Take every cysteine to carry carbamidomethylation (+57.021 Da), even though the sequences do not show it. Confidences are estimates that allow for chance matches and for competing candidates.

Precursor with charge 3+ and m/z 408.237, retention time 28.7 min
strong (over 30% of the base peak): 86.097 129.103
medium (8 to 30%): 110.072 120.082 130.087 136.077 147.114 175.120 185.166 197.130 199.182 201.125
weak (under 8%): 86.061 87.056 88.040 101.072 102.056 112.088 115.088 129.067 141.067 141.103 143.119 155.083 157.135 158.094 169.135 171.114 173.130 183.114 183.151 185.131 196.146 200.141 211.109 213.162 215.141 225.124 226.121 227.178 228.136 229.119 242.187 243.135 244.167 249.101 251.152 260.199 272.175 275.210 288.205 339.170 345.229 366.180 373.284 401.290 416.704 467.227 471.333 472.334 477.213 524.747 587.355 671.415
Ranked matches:
- QLDQHLDILK (0.80)
- QLDQHLDLLK (0.10)
Precursor neutral mass: 1221.689 Da
Ions assigned for the leading candidate: 147.114 (y1); 260.199 (y2); 373.284 (y3); 129.103 (y1-H2O); 130.087 (y1-NH3); 242.187 (y2-H2O); 225.124 (b2-NH3); 339.170 (b3-H2O); 467.227 (b4-H2O); 416.704 (b7-H2O²⁺); 101.072 (a1); 201.125 (int(LD-CO)); 229.119 (int(LD)); 251.152 (int(HL)); 366.180 (int(HLD)); 86.097 (imm. L/I); 88.040 (imm. D); 110.072 (imm. H)

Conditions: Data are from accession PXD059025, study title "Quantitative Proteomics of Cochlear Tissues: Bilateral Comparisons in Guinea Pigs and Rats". Organisms in this study: Rattus norvegicus and Cavia porcellus. Experimental condition: run type: fraction series; material: cochlea (whole tissue); health: healthy; extract: SDS-PAGE in-gel trypsin digest; fraction: gel slice 2. The enzyme used for digestion was trypsin. Data were collected with HCD fragmentation on Q Exactive.